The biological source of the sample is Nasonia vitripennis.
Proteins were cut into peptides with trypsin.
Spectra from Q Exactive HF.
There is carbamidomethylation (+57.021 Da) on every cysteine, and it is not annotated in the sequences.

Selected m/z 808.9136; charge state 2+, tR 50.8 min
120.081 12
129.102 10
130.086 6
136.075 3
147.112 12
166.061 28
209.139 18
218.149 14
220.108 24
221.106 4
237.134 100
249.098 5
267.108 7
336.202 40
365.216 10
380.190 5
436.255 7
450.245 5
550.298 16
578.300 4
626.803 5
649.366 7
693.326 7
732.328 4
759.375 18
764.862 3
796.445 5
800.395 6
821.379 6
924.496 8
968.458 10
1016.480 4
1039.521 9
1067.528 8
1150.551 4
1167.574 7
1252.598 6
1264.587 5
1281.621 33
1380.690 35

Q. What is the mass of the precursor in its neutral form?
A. From (m/z − 1.00728) × 2 we get 1615.813 Da.

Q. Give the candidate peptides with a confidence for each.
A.
  VHVNQDQFVNAFAK	99%

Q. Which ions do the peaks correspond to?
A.
147.112	y1
218.149	y2
365.216	y3
436.255	y4
550.298	y5
649.366	y6
924.496	y8
1039.521	y9
1167.574	y10
1281.621	y11
1380.690	y12
759.375	y13++
237.134	b2
336.202	b3
450.245	b4
578.300	b5
693.326	b6
821.379	b7
968.458	b8
1067.528	b9
1252.598	b11
626.803	b11++
129.102	y1-H2O
130.086	y1-NH3
1150.551	y10-NH3
1264.587	y11-NH3
209.139	a2
800.395	prec-NH3++
120.081	imm. F

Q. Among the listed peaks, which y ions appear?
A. y1, y2, y3, y4, y5, y6, y8, y9, y10, y11, y12 and y13.

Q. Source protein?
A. Uncharacterized protein (A0A7M7G0T6), residues 135 to 148.

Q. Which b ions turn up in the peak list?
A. b2, b3, b4, b5, b6, b7, b8, b9 and b11.

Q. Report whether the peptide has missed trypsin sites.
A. Missed sites: 0.